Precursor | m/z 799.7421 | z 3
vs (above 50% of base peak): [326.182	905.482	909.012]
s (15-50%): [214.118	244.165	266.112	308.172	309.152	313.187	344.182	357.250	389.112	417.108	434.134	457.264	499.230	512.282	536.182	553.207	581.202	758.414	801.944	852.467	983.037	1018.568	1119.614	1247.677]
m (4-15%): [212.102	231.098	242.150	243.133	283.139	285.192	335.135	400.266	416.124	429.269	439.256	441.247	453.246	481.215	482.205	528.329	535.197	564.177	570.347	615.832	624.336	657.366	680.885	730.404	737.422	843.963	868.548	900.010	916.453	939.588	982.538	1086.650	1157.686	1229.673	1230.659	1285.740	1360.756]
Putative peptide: QGPC(triox)FLTELIQTIFTEQRPK
Confidence: 90%
Modified residues: trioxidation on C4
Monoisotopic mass: 2396.2046 Da
Precursor error: -0.1 ppm
Share of listed intensity explained: 58%
From protein: Vitellogenin (NEMVEDRAFT_v1g205229, A7S177)
Matched peaks: 231.098 is internal-TE, 242.150 is internal-IQ, 243.133 is internal-EL, 244.165 is y2, 266.112 is b3-NH3, 283.139 is b3, 344.182 is internal-LTE, 400.266 is y3, 416.124 is b4-H2O, 417.108 is b4-NH3, 434.134 is b4, 453.246 is y7++, 457.264 is internal-LTEL, 528.329 is y4, 553.207 is a5, 564.177 is b5-NH3, 581.202 is b5, 615.832 is y10-NH3++, 624.336 is y10++, 657.366 is y5, 680.885 is y11++, 737.422 is y12++, 758.414 is y6, 801.944 is y13++, 843.963 is y14-NH3++, 852.467 is y14++, 900.010 is y15-H2O++, 905.482 is y7, 909.012 is y15++, 982.538 is y16++, 1018.568 is y8, 1119.614 is y9, 1229.673 is y10-H2O, 1247.677 is y10, 1360.756 is y11

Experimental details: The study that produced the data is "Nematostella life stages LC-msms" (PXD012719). Sample species: Nematostella vectensis. Proteolysis: trypsin. Measured on Q Exactive (HCD).